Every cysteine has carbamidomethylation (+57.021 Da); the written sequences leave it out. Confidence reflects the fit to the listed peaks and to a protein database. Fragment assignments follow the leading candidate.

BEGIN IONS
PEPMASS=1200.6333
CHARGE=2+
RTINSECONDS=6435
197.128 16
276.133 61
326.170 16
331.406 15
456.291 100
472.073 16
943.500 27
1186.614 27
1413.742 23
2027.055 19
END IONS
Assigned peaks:
  456.291 y4+
  943.500 y9+
  1186.614 y12+ +GSV
  1413.742 y15+ +AGV
  276.133 b3+ +GAF
  197.128 internal VP
  326.170 internal PVE
Possible sequences:
  GAFVPVESTVAGVGSVPAGFDPLAR: tentative
Precursor neutral mass: 2399.252 Da

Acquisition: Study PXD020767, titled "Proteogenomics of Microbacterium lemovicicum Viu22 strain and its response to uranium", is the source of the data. Sample from Microbacterium sp. LEw-1055. The sample: strain: Viu22. Enzyme used for proteolysis: trypsin. Spectra were acquired on Q Exactive HF.